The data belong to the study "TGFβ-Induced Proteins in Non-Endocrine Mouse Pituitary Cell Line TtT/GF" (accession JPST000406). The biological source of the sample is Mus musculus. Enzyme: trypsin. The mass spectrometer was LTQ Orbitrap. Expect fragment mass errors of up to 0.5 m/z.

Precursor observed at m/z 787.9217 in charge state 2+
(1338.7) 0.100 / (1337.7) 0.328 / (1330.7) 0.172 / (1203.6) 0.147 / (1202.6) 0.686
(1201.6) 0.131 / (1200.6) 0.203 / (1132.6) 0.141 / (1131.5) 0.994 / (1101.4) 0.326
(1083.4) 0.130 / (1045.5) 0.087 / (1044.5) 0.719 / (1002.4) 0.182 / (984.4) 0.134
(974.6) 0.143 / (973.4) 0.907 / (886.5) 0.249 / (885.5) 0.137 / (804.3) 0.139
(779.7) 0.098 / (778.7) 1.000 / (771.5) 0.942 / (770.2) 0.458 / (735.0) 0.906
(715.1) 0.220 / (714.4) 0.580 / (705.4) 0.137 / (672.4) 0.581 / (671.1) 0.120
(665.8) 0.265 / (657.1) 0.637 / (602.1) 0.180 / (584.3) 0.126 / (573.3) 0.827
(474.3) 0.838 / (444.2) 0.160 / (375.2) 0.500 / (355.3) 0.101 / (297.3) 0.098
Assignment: M(ox)VQVGVPVM(ox)AIRDK - probable, 95%
Modified residues: oxidation on M1 and oxidation on M9; Calculated mass: 1573.8320 Da; Share of listed intensity explained: 41%; Cleavages seen: 5 of 13; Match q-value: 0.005; Taxon: Mus musculus; Precursor neutral mass: 1573.829 Da
Labelled peaks: {"precursor-H2O++": 778.7, "b9+": 973.4, "b4+": 474.3, "y9+": 1044.5, "y13++": 714.4, "b3+": 375.2, "y10+": 1101.4, "y11+": 1200.6, "y5+ or a6+": 602.1, "b9+ isotope": 974.6, "y13-H2O++": 705.4, "y11+ isotope": 1201.6, "y10-H2O+": 1083.4, "y5-H2O+": 584.3, "y9+ isotope": 1045.5}